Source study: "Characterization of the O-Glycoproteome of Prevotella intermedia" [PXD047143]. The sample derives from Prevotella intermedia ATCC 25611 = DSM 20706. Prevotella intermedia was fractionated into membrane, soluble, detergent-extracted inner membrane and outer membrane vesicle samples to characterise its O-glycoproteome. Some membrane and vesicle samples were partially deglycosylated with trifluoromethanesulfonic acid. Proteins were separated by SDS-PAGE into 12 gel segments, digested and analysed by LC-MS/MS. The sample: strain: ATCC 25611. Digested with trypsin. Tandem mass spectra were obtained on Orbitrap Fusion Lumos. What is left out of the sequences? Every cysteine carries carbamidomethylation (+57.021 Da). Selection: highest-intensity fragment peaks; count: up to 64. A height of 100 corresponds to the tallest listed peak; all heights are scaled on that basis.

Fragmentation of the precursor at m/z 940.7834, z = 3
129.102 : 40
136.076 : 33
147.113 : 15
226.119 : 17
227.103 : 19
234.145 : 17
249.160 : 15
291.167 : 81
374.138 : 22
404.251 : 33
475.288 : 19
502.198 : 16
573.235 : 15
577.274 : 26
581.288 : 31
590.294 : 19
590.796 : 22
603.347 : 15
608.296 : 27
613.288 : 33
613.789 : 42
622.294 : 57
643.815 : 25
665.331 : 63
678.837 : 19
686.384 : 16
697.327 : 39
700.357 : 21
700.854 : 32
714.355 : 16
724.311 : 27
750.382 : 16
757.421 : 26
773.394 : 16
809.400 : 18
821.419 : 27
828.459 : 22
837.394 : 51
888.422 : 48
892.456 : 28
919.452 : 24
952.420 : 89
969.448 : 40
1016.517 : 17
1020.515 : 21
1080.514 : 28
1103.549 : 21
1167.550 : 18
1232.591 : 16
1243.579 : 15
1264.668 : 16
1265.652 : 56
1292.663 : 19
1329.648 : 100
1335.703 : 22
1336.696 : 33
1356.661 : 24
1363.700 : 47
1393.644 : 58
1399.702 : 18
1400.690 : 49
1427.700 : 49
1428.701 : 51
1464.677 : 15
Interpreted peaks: 147.113 y1, 234.145 y2, 291.167 y3, 404.251 y4, 475.288 y5, 603.347 y6, 1167.550 y11, 1393.644 y13, 697.327 y13++, 1464.677 y14, 577.274 b4, 724.311 b5, 837.394 b6, 952.420 b7, 1080.514 b8, 1243.579 b9, 622.294 b9++, 1356.661 b10, 678.837 b10++, 1427.700 b11, 714.355 b11++, 129.102 y1-H2O, 773.394 b6-CH4SO, 888.422 b7-CH4SO, 1016.517 b8-CH4SO, 613.288 b9-H2O++, 1292.663 b10-CH4SO, 1363.700 b11-CH4SO, 809.400 a6, 1399.702 a11, 919.452 prec-CH4SO+++, 227.103 int PE, 136.076 imm(Y), 613.789 b9-H2O++ iso1, 1428.701 b11 iso1
Assignment: RYQEM[Oxidation]IDKYIAPEMQAAM[Dioxidation]QAIGSK
ID confidence: 55%
Alternatives: RYQEM[Oxidation]IDKYIAPEM[Dioxidation]QAAMQAIGSK (prob. 35%)
These differ only in where the modification sits.